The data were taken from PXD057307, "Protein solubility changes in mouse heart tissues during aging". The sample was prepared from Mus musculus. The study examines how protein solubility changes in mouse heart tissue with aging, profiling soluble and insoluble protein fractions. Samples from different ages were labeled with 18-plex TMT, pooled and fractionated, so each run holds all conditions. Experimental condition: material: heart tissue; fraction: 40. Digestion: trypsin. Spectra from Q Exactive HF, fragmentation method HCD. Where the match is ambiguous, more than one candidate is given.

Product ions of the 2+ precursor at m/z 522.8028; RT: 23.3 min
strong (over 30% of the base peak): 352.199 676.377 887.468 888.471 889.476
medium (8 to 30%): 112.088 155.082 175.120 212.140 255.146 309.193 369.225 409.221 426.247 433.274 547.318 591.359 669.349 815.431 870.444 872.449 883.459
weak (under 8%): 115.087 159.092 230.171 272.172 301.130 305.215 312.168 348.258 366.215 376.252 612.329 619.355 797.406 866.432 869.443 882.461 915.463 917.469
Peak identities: y1 = 175.120, y2 = 272.172, y3 = 369.225, y4 = 426.247, y5 = 612.329, y6 = 669.349, b1 = 376.252, b2 = 433.274, b3 = 619.355, b4 = 676.377, y2-NH3 = 255.146, y3-NH3 = 352.199, y4-NH3 = 409.221, a1 = 348.258, a3 = 591.359, internal-GWG = 301.130, imm. R-NH3 = 112.088, imm. W = 159.092, whole tag = 305.215
Shortlist: {"[TMTpro]-AGWGPPR": "high, 99%"}
Modifications: a TMTpro tag on the N-terminus; Calculated mass: 1043.5837 Da; Precursor mass error: +7.0 ppm; Share of listed intensity explained: 42%; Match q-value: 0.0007; Neutral mass: 1043.591 Da; Order taken from the database: none